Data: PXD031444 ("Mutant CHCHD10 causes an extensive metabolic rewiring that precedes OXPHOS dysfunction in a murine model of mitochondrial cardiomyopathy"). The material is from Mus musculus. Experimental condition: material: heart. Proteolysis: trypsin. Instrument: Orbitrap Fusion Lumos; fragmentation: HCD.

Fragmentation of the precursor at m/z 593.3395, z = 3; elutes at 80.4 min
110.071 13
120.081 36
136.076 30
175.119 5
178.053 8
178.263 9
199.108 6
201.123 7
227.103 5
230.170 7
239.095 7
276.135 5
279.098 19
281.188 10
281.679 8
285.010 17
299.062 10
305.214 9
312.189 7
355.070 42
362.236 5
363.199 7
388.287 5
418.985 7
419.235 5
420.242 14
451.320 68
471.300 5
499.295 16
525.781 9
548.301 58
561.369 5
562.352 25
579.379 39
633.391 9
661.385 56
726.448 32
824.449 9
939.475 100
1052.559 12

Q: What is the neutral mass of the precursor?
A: It comes to 1776.997 Da, via (m/z − 1.00728) × 3.

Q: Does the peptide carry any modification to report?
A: Yes (a TMTpro tag on the N-terminus and a TMTpro tag on K9).

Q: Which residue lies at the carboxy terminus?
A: Residue: lysine (K).

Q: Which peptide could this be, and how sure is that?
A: [+304.2071]-DQIYDIFQK[+304.2071]
Certainty: confident
Close rivals: n/a

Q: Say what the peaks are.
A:
b5 939.475
y1 451.320
b2 548.301
b3 661.385
y2 579.379
imm(F) 120.081
y3 726.448
imm(Y) 136.076
y2-17 562.352
int. YD 279.098
b1 420.242
b6 1052.559
tag ion 305.214
b4 824.449
a3 633.391
y2-17^2 281.679
int. FQ 276.135
y2-18 561.369

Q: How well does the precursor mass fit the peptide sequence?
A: From the calculated m/z, 593.3375, an error of +3.3 ppm follows.

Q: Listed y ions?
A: y1, y2 and y3.